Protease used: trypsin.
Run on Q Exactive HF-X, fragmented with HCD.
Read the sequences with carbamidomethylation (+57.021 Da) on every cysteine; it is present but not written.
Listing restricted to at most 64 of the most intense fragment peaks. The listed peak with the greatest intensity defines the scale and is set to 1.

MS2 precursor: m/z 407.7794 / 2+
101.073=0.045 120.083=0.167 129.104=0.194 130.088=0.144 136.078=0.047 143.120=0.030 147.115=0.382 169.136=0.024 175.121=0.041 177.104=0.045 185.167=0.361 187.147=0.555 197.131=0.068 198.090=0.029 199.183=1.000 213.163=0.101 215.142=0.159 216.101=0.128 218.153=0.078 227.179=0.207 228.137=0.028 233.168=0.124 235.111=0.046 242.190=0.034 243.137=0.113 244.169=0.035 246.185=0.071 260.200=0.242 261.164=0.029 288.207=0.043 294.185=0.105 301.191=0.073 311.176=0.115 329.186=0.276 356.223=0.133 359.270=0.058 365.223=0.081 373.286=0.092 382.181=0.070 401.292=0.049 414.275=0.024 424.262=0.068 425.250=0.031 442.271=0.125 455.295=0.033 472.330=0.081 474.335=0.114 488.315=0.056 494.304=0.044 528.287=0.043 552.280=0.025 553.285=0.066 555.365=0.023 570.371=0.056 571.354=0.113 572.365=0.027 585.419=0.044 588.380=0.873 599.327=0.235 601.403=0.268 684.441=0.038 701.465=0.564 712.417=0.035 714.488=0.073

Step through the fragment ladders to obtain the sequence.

Given a precursor m/z of 407.7794 and a charge of 2+, the neutral mass equals 813.544 Da.

y series | from C-terminus | start H2O + H+ (19.018):
y1 147.115: +128.097 = K
y2 260.200: +113.085 = L/I
y3 373.286: +113.086 = L/I
y4 474.335: +101.049 = T
y5 588.380: +114.045 = N
y6 701.465: +113.085 = L/I
Delta (MH+ - last y): 113.09 = L/I

b ladder, read from the N-terminal end, beginning with a proton (1.007):
b2 227.179: +226.172 = maybe L/I + L/I
b4 442.271: +215.092 = a gap, perhaps N + T, or Q + S
What is left from the last b ion to MH+ less water: 354.27 = a gap (residues unknown)

The peptide comes out as LLNTLLK, calculated mass 813.532 Da. The masses do not tell L from I, so that choice is not read from the ladders.

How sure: confident
Matched peaks: 199.183 is a2; 588.380 is y5; 701.465 is y6; 187.147 is internal TL-CO; 147.115 is y1; 329.186 is internal LNT; 260.200 is y2; 227.179 is b2; 129.104 is y1-H2O; 215.142 is internal TL; 130.088 is y1-NH3; 216.101 is internal NT; 442.271 is b4; 311.176 is internal LNT-H2O; 474.335 is y4; 571.354 is y5-NH3; 373.286 is y3; 197.131 is internal TL-H2O; 424.262 is b4-H2O; 570.371 is y5-H2O; 684.441 is y6-NH3; 242.190 is y2-H2O; 425.250 is b4-NH3; 198.090 is internal NT-H2O; 228.137 is internal LN; 414.275 is a4